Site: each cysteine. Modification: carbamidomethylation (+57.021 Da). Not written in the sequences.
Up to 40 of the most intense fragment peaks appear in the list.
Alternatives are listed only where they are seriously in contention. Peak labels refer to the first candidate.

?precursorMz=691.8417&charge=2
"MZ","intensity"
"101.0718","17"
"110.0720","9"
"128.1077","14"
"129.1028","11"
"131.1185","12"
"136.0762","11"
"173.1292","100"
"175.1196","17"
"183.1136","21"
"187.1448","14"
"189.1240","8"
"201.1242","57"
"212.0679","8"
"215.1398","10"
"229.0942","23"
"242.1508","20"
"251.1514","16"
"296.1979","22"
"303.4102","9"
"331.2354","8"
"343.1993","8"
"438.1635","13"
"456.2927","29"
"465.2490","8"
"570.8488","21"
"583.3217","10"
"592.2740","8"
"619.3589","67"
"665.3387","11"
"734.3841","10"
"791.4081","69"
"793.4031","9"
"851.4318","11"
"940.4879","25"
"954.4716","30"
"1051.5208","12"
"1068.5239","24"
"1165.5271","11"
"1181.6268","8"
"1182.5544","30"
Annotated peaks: a2 = 173.1292; y7 = 791.4081; y5 = 619.3589; b2 = 201.1242; y8 = 954.4716; y10 = 1182.5544; y4 = 456.2927; y9 = 1068.5239; int. NN = 229.0942; b2-H2O = 183.1136; y1 = 175.1196; y10-NH3 = 1165.5271; immonium Y = 136.0762; y6 = 734.3841; b5 = 592.2740
Ranking:
* TVNNYGDYPALR: near certain
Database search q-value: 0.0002 | Protein's organism: Drosophila melanogaster | Precursor neutral mass: 1381.669 Da | Stretches of unproven order: T1-V2, P9-L11

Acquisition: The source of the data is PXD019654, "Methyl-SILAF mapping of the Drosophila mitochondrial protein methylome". Source organism: Drosophila melanogaster. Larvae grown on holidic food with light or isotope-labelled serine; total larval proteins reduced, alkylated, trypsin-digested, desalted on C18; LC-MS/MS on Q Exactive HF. The enzyme used for digestion was trypsin. Precursors were fragmented using HCD.